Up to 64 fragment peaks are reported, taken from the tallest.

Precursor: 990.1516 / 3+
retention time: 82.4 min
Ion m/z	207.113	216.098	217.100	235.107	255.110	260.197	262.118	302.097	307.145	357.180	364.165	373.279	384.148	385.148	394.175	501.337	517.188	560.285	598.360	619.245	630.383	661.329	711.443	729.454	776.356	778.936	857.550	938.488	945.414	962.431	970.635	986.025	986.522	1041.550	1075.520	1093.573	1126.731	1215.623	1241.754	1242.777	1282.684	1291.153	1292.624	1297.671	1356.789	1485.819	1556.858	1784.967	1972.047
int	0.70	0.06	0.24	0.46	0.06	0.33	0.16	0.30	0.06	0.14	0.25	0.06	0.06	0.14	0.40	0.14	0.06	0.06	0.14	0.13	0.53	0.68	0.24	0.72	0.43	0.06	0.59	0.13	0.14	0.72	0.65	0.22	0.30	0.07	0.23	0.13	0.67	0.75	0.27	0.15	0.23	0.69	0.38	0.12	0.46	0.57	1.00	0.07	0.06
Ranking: {"FSFNGTESQGEDIAEDDGVLKVEQLLK": "99%"}
Mods: none; Elemental formula: C129H202N32O48; Calculated monoisotopic mass: 2967.4349 Da; Intensity explained: 60%; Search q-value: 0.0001; Observed mass: 2967.433 Da; Residues whose order the peaks leave open: F1-S2, F3-E7, S8-Q9, G10-E11, D12-I13, G18-V19, L26-K27
Fragment annotation: 1556.858 (y14) | 729.454 (y6) | 207.113 (a2) | 1126.731 (y10) | 970.635 (y8) | 857.550 (y7) | 1485.819 (y13) | 630.383 (y5) | 1356.789 (y12) | 235.107 (b2) | 260.197 (y2) | 986.522 (y18++ isotope) | 1241.754 (y11) | 364.165 (b3-H2O) | 217.100 (b2-H2O) | 711.443 (y6-H2O) | 986.025 (y18++) | 262.118 (FN internal) | 357.180 (VEQ internal) | 501.337 (y4) | 1093.573 (y20++) | 1784.967 (y16) | 1041.550 (y19-NH3++) | 373.279 (y3) | 778.936 (y14++) | 216.098 (SQ internal)

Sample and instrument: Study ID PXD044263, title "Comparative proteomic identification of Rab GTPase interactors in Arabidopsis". The sample analysed here came from Arabidopsis thaliana. Sample conditions: strain: Col-0; material: roots; treatment: naphthyl acetic acid; dose: 5 µM; time: 3 days after treatment (17 days growth); medium: 0.3x Murashige and Skoog, 1% sucrose, liquid; extract: anti-GFP co-immunoprecipitation of crosslinked microsomes. Proteins were digested with trypsin. Instrument used: Q Exactive.